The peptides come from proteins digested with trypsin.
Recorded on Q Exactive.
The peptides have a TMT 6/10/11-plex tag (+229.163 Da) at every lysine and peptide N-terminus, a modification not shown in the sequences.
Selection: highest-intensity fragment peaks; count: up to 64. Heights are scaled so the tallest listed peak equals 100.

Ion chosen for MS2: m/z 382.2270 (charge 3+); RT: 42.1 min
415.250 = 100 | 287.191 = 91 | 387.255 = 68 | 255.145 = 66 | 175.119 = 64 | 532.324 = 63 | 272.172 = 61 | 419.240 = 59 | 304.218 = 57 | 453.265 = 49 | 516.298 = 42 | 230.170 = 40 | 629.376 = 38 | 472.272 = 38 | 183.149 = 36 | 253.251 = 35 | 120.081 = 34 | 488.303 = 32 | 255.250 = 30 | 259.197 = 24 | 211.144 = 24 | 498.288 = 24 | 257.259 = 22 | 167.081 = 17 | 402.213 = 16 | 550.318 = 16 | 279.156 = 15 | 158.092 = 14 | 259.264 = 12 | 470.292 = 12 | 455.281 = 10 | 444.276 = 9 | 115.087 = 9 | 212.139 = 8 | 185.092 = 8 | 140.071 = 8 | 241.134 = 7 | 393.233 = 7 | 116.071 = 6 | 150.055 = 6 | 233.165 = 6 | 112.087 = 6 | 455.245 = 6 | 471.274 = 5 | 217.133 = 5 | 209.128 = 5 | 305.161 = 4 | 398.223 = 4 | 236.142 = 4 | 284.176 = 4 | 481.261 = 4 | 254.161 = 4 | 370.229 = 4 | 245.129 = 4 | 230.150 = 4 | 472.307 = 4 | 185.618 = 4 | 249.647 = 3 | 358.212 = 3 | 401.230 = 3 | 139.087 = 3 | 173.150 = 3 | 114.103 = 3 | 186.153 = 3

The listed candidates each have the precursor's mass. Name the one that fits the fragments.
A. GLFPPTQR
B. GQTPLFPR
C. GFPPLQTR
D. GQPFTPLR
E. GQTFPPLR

B, namely GQTPLFPR. b and y ions matched in the spectrum: 2 for A, 8 for B, 2 for C, 3 for D and 5 for E.

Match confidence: very strong
Peak assignments:
112.087,immonium R-NH3
120.081,immonium F
158.092,y1-NH3
175.119,y1
183.149,PL-CO internal
211.144,PL internal
217.133,FP-CO internal
230.170,whole tag
245.129,FP internal
254.161,y2-H2O
255.145,y2-NH3
259.197,a1
272.172,y2
287.191,b1
358.212,PLF internal
387.255,a2
398.223,b2-NH3
401.230,y3-H2O
402.213,y3-NH3
415.250,b2
419.240,y3
488.303,a3
498.288,b3-H2O
516.298,b3
532.324,y4
629.376,y5